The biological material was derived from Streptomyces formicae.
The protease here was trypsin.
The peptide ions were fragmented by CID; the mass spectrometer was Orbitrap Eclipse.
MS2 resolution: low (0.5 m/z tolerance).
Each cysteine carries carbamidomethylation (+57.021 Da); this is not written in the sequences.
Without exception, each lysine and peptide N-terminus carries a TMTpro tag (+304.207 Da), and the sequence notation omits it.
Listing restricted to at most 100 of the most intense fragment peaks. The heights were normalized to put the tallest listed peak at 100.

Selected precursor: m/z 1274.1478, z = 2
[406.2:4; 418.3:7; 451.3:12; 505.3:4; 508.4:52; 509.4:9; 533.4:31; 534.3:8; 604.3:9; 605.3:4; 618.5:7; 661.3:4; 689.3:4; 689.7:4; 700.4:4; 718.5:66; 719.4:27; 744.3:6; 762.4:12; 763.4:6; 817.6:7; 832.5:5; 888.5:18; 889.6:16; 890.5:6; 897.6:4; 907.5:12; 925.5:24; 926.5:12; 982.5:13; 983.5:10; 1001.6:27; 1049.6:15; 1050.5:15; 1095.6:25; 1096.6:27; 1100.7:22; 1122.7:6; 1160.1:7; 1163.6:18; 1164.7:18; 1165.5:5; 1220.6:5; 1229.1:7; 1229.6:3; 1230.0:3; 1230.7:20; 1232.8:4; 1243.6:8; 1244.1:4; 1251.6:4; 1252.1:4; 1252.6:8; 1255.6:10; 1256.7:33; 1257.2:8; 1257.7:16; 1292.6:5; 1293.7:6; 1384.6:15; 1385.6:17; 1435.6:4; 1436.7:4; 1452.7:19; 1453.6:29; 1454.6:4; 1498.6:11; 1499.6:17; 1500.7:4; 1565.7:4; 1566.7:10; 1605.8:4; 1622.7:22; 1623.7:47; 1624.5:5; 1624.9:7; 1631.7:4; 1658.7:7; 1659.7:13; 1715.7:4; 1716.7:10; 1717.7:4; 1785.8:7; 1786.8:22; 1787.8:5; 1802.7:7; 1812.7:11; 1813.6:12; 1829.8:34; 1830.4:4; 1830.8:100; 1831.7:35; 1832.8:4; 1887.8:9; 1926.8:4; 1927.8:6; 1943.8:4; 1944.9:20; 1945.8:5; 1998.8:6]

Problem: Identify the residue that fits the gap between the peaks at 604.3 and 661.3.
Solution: The peaks are 57.0 apart, matching glycine (G) with residue mass 57.0.

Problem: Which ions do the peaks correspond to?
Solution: 451.3: y1 +K | 508.4: y2 +G | 718.5: y4 +PI | 832.5: y5 +N | 889.6: y6 +G | 1049.6: y7 +C | 1163.6: y8 +N | 1292.6: y9 +E | 1452.7: y10 +C | 1565.7: y11 +L | 1622.7: y12 +G | 1785.8: y13 +Y | 1943.8: y15 +GT | 418.3: b1 +L | 533.4: b2 +D | 604.3: b3 +A | 661.3: b4 +G | 762.4: b5 +T | 925.5: b6 +Y | 982.5: b7 +G | 1095.6: b8 +L | 1255.6: b9 +C | 1384.6: b10 +E | 1498.6: b11 +N | 1658.7: b12 +C | 1715.7: b13 +G | 1829.8: b14 +N | 700.4: y4-H2O | 1435.6: y10-NH3 | 1605.8: y12-NH3 | 744.3: b5-H2O | 907.5: b6-H2O | 1812.7: b14-NH3 | 505.3: a2 | 897.6: a6 | 509.4: y2 iso1 | 534.3: b2 iso1 | 605.3: b3 iso1 | 719.4: y4 iso1 | 763.4: b5 iso1 | 890.5: y6 iso1 | 926.5: b6 iso1 | 983.5: b7 iso1 | 1813.6: b14-NH3 iso1

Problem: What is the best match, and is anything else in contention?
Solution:
- LDAGTYGLCENCGNPIGK (confidence 99%)

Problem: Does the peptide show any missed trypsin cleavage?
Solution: None were missed.

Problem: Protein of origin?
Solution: Putative DNA-binding protein (KY5_2055c, A0A291Q6G0), residues 312 to 329.